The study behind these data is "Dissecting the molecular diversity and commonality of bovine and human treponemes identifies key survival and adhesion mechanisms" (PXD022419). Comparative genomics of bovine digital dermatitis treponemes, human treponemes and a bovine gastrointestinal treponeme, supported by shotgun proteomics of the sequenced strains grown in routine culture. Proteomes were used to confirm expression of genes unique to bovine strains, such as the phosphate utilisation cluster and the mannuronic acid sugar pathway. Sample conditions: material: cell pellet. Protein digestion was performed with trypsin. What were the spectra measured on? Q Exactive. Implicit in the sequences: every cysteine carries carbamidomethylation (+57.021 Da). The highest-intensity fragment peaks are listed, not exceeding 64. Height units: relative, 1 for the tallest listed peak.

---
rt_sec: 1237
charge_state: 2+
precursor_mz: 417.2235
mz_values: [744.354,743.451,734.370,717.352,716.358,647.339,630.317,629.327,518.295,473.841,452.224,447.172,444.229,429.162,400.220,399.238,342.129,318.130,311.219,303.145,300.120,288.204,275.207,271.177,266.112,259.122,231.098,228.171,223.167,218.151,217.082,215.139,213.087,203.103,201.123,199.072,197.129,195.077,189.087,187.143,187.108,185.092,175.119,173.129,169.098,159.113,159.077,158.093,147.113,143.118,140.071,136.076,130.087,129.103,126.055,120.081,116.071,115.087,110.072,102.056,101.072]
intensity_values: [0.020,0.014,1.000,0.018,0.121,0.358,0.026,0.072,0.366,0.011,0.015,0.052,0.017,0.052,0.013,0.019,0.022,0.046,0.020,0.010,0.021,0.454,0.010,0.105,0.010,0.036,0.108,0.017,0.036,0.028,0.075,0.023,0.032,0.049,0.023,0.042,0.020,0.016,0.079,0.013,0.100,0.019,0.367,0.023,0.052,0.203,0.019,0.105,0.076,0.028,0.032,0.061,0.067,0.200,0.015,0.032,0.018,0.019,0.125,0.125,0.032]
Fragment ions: 175.119 y1 +R, 288.204 y2 +I, 518.295 y4 +TE, 647.339 y5 +E, 734.370 y6 +S, 187.108 b2 +VS, 158.093 y1-NH3, 271.177 y2-NH3, 399.238 y3-H2O, 400.220 y3-NH3, 629.327 y5-H2O, 630.317 y5-NH3, 716.358 y6-H2O, 169.098 b2-H2O, 159.113 a2, 189.087 int SE-CO, 199.072 int SE-H2O, 203.103 int ET-CO, 213.087 int ET-H2O, 217.082 int SE, 231.098 int ET, 300.120 int SET-H2O, 318.130 int SET, 447.172 int SETE, 102.056 E immonium
Plausible peptides:
1. VSETEIR (confidence 98%)
Modifications: none | Chemical formula: C34H60N10O14 | Monoisotopic mass: 832.4290 Da | Share of listed intensity explained: 77% | Cleavages seen: 5 of 6 | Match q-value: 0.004 | Neutral mass: 832.432 Da | Order not fixed by the main ion series: T4-E5